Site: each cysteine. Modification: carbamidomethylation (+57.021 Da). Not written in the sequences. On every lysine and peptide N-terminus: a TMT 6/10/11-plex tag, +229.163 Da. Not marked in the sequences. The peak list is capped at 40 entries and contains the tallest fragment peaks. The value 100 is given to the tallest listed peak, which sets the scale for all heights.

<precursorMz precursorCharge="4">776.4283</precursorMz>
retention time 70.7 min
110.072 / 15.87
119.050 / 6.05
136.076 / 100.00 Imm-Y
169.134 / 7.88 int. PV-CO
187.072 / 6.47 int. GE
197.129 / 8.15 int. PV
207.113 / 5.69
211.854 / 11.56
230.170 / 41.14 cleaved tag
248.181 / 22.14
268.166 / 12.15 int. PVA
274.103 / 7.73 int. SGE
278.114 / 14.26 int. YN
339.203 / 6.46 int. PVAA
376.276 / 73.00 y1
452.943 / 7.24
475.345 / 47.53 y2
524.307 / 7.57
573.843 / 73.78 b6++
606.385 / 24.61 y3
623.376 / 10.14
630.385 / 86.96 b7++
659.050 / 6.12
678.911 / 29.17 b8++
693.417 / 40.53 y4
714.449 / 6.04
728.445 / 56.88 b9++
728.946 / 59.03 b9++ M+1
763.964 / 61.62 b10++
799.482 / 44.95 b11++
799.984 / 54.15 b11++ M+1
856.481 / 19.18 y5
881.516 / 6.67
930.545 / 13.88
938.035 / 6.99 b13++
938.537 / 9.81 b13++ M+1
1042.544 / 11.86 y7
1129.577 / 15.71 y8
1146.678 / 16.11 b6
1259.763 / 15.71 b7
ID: IKETTDLPVAAYNVSGEYSMVK (confident)
Molecular formula: C131[13C]12H231N28[15N]3O42S
Theoretical neutral mass: 3101.6927 Da
Explained intensity: 89%
Cleavages seen: 14 of 21
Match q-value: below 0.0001
Protein: Delta-aminolevulinic acid dehydratase (hemB, P43087)
Residues: 263-284
Organism: Synechococcus elongatus
Precursor neutral mass: 3101.684 Da

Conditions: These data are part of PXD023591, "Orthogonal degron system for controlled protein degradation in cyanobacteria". Taxonomy: Synechococcus elongatus PCC 7942 = FACHB-805. The sample: strain: PCC 7942; method: TMT labelling, nanoLC-MS/MS Q Exactive HF-X, HCD DDA; mixed conditions: uninduced, 2 h induced, 4 h induced degron system (3 replicates each). Digestion: trypsin.